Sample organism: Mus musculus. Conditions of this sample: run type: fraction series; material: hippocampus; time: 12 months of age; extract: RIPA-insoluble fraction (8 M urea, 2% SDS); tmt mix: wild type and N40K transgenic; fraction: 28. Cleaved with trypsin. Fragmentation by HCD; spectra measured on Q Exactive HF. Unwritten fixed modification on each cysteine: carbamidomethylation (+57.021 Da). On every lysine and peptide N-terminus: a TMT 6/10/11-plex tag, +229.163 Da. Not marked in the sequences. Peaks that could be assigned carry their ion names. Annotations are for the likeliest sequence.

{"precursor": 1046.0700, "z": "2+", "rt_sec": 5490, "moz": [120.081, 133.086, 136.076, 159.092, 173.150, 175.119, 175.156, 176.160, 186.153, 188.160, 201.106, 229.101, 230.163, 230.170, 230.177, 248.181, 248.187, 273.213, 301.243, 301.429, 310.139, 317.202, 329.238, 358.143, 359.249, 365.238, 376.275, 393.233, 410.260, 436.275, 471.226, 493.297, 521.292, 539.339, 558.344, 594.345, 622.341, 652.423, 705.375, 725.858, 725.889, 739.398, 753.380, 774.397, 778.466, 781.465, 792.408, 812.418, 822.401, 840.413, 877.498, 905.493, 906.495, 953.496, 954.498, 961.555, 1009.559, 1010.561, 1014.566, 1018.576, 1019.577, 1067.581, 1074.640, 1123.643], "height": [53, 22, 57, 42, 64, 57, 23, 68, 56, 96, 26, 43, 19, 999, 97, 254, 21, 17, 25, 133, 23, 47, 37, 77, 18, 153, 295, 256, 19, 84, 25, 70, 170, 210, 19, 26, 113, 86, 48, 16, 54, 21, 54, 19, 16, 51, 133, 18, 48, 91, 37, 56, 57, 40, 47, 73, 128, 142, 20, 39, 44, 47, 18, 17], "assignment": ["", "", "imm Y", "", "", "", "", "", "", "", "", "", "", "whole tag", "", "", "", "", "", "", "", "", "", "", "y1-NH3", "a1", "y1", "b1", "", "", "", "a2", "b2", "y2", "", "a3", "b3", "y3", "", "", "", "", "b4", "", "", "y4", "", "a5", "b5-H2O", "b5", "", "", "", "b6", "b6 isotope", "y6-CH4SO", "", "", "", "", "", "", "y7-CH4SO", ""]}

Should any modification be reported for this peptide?
Yes. Present: oxidation on M9.

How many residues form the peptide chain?
It has 13 residues.

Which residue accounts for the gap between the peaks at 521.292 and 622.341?
Gap: 101.049 | Match: threonine (T) | Residue mass: 101.048

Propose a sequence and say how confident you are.
YQTMSILPM(ox)ELYK, secure, 99%

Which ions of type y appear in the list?
y1, y2, y3 and y4.

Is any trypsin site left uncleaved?
None present.

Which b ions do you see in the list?
b1, b2, b3, b4, b5 and b6.

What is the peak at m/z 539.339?
m/z 539.339 is due to y2, that is, the last 2 residues (YK), charge 1+.